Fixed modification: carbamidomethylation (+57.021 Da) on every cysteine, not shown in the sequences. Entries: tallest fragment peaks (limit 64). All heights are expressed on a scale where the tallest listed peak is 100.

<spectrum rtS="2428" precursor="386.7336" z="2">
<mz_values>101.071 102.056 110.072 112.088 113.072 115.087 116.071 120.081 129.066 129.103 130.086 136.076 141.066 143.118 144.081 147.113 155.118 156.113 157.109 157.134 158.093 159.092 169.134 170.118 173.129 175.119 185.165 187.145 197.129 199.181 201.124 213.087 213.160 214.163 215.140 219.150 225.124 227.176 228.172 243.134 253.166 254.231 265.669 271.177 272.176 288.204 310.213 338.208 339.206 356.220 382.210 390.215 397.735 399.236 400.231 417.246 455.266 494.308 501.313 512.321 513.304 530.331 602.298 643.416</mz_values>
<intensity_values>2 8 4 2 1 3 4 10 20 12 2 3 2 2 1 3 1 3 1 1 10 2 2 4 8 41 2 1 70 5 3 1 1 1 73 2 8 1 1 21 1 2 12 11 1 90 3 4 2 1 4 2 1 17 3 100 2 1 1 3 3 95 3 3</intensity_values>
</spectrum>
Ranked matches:
1) EILAQAK (uncertain, 45%)
2) ELLGNVK (outside chance, 30%)
3) ELLQAAK (outside chance, 15%)
Different peptides fit this precursor.
Observed mass: 771.453 Da
Identified fragments (top candidate): imm Q at 101.071, a1 at 102.056, y1-H2O at 129.103, y1-NH3 at 130.086, y1 at 147.113, int IL-CO at 199.181, y2-NH3 at 201.124, a2 at 215.140, b2-H2O at 225.124, int IL at 227.176, b2 at 243.134, y5²⁺ at 265.669, b3-H2O at 338.208, b3 at 356.220, y4-H2O at 399.236, y4 at 417.246, y5-NH3 at 513.304, y5 at 530.331, y6 at 643.416

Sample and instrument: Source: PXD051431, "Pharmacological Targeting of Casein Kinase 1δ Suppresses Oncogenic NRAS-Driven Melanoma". Taxonomy: Homo sapiens. The sample: strain: SK-MEL-103; material: cells; treatment: bait: FLAG-S-NRAS Q61R; extract: tandem affinity purification (anti-FLAG then S-protein). Proteolytic enzyme: trypsin. Instrument: Q Exactive; fragmentation: HCD.